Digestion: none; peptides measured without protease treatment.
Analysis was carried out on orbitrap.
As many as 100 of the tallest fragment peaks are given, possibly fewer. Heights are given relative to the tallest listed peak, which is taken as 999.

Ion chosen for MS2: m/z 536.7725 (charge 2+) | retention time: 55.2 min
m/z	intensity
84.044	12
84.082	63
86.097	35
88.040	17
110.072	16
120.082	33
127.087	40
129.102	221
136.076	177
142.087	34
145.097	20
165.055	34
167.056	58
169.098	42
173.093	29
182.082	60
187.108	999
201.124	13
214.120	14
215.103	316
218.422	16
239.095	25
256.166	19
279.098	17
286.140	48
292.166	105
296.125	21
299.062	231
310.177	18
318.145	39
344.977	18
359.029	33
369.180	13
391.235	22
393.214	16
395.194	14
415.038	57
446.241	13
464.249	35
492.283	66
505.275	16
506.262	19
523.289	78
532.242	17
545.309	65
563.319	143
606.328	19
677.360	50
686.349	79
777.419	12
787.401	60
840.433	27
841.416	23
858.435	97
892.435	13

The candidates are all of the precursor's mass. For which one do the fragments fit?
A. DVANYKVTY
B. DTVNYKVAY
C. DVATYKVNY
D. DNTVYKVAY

C

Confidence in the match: 99%
Assigned peaks: {"182.082": "y1", "296.125": "y2", "395.194": "y3", "523.289": "y4", "686.349": "y5", "787.401": "y6", "858.435": "y7", "215.103": "b2", "286.140": "b3", "777.419": "b7", "279.098": "y2-NH3", "505.275": "y4-H2O", "506.262": "y4-NH3", "840.433": "y7-H2O", "841.416": "y7-NH3", "369.180": "b4-H2O", "532.242": "b5-H2O", "88.040": "a1", "187.108": "a2", "145.097": "internal-AT-CO", "173.093": "internal-AT", "214.120": "internal-VN", "292.166": "internal-YK", "391.235": "internal-YKV", "393.214": "internal-TYK", "464.249": "internal-ATYK", "492.283": "internal-TYKV", "84.082": "immonium K-NH3", "136.076": "immonium Y"}